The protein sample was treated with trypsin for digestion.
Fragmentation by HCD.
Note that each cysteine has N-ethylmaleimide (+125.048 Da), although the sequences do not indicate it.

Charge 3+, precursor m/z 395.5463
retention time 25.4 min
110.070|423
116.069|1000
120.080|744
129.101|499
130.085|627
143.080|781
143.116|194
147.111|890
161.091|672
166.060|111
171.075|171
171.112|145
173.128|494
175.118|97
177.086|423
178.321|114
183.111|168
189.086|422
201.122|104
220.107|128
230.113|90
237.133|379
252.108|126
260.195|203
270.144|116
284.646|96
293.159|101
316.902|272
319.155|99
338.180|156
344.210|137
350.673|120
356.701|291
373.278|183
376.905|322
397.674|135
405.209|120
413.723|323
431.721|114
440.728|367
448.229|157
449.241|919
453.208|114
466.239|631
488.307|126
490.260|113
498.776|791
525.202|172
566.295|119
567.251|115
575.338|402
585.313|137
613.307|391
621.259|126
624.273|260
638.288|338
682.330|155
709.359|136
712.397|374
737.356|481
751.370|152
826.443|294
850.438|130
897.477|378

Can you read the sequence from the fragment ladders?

Precursor: m/z 395.5463; charge: 3+; neutral mass: 1183.617 Da.

y series, C-terminal residue first, counted from water plus a proton (19.018):
y1 147.111: +128.093 = K
y2 260.195: +113.084 = L/I
y3 373.278: +113.083 = L/I
y4 488.307: +115.029 = D
y5 575.338: +87.031 = S
y6 712.397: +137.059 = H
y7 826.443: +114.046 = N
y8 897.477: +71.034 = A
From: last y ion; to: whole peptide (MH+); difference: 287.15 = a gap that could be M + R

The steps fix {287.15}ANHSDLLK, where a mass stands for residues that they leave open. L stands for leucine or isoleucine, which have the same mass.

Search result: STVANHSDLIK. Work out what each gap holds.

Gap 287.15 -> STV (287.148)
The peptide's calculated mass is 1183.620 Da.

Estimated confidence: 99%
Peak identities:
  147.111 y1
  260.195 y2
  373.278 y3
  488.307 y4
  575.338 y5
  712.397 y6
  356.701 y6(2+)
  826.443 y7
  413.723 y7(2+)
  897.477 y8
  449.241 y8(2+)
  498.776 y9(2+)
  189.086 b2
  129.101 y1-18
  130.085 y1-17
  405.209 y7-17(2+)
  440.728 y8-17(2+)
  490.260 y9-17(2+)
  171.075 b2-18
  270.144 b3-18
  397.674 b8-18(2+)
  161.091 a2
  143.116 int VA-28
  171.112 int VA
  173.128 int TV-28
  183.111 int TV-18
  201.122 int TV
  252.108 int NH
  453.208 int HSDL
  110.070 H immonium